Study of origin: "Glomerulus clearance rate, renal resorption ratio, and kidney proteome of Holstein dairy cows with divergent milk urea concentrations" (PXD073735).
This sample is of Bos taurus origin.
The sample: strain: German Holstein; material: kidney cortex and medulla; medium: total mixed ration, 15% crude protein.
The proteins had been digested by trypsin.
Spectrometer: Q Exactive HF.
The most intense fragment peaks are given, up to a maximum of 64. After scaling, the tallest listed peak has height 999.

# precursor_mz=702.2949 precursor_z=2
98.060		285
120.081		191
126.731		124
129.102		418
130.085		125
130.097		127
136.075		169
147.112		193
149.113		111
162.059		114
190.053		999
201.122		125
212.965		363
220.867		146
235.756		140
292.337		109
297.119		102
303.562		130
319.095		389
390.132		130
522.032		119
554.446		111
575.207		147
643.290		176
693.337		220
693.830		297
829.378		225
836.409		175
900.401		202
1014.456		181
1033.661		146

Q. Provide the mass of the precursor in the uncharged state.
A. By the relation M = (m/z − 1.00728) × 2, M is 1402.575 Da.

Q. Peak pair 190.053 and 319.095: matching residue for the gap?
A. Here the gap is 129.042, a match for glutamate (E) with its residue mass of 129.043.

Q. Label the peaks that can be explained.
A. 190.05 is b1, 129.10 is y1-18, 319.10 is b2, 829.38 is y7, 900.40 is y8, 147.11 is y1, 120.08 is imm. F, 1014.46 is y9, 836.41 is y8-64, 575.21 is b5, 390.13 is b3, 130.09 is y1-17, 162.06 is a1

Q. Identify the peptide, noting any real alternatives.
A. (ac)-M(ox)EANASVDM(ox)FSK
Assignment confidence: 99%
Other possibilities: none

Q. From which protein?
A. Thioredoxin domain-containing protein 9 (TXNDC9, O18883), residues 1 to 12.

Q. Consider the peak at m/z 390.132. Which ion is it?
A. Peak m/z 390.132 -> b3: the first 3 residues (MEA), charge 1+.

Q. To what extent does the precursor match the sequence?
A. The m/z calculates to 702.2945, so the error is +0.6 ppm.